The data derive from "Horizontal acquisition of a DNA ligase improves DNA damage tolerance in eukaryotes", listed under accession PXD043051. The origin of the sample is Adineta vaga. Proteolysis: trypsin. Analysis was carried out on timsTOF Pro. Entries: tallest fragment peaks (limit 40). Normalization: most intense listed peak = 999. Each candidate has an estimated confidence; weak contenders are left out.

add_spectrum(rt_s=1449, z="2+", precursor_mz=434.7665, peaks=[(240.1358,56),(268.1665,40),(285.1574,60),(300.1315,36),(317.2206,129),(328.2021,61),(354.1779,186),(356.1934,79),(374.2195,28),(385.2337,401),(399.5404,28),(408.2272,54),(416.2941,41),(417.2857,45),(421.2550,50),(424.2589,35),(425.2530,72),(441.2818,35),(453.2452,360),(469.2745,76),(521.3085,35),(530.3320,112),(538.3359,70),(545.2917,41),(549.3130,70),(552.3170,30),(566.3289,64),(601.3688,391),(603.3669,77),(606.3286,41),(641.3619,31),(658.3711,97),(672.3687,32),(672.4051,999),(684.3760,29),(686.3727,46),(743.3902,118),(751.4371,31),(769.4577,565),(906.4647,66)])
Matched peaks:
| m/z | ion |
|---|---|
| 240.1358 | internal-PAA |
| 268.1665 | b3 |
| 285.1574 | internal-ANV |
| 317.2206 | y3 |
| 354.1779 | internal-PAAN |
| 356.1934 | internal-AANV |
| 385.2337 | y8(2+) |
| 416.2941 | y4 |
| 425.2530 | a5 |
| 453.2452 | b5 |
| 530.3320 | y5 |
| 552.3170 | b6 |
| 566.3289 | internal-PAANVL |
| 601.3688 | y6 |
| 672.4051 | y7 |
| 769.4577 | y8 |
Suggested sequence: VPAANVLGK, probability 0.99
Chemical formula: C39H69N11O11; Monoisotopic mass: 867.5178 Da; Intensity explained: 74%; Cleavages seen: 6 of 8; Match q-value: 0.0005; Neutral mass: 867.518 Da; Residues whose order the peaks leave open: L7-K9